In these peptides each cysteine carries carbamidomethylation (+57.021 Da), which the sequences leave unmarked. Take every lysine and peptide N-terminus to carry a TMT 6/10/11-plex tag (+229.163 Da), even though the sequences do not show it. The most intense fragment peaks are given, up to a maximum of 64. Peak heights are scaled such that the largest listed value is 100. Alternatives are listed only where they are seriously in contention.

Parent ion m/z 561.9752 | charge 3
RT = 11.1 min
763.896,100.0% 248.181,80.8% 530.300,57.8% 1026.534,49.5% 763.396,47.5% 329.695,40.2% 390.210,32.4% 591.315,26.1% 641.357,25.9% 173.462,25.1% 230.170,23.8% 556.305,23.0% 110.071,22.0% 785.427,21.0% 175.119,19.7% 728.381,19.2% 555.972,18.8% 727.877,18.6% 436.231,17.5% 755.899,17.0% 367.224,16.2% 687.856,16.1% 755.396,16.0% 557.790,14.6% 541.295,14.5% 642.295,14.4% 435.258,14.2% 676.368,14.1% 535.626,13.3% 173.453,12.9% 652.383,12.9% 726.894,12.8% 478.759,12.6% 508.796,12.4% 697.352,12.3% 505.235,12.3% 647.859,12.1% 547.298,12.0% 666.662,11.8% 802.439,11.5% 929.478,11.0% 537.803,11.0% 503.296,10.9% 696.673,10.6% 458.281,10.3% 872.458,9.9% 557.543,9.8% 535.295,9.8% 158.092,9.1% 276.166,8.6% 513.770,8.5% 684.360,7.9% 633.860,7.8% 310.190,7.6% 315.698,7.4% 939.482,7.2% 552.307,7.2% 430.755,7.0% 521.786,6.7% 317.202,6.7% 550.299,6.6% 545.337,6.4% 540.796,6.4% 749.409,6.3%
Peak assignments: 175.119 y(1) +R, 390.210 y(4) +GTG, 503.296 y(5) +L, 785.427 y(8) +GPQ, 872.458 y(9) +S, 929.478 y(10) +G, 1026.534 y(11) +P, 513.770 y(11)^2, 684.360 y(15)^2, 317.202 b(1) +S, 329.695 b(5)^2, 478.759 b(9)^2, 591.315 b(11)^2 +PQ, 647.859 b(12)^2 +L, 676.368 b(13)^2 +G, 726.894 b(14)^2 +T, 755.396 b(15)^2 +G, 158.092 y(1)-NH3, 641.357 b(5)-NH3, 939.482 b(9)-NH3, 555.972 precursor-H2O^3, 230.170 cleaved tag, 556.305 precursor-H2O^3 M+1, 755.899 b(15)^2 M+1
Matches:
1. SAGGRPGSGPQLGTGR, 99%
Modified residues: only the fixed ones
Elemental formula: C66[13C]4H119N24[15N]O23
Mass error: +1.3 ppm
Explained intensity: 38%
Backbone bonds with an ion: 11 of 15
Precursor neutral mass: 1682.904 Da
Order taken from the database: A2-R5, P10-Q11

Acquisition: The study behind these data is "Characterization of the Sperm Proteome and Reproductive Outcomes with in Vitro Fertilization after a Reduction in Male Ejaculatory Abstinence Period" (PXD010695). The origin of the sample is Homo sapiens. Recorded for this sample: material: sperm from semen; clinical group: normal. enzyme=trypsin. The peptide ions were fragmented by HCD; the mass spectrometer was Orbitrap Fusion.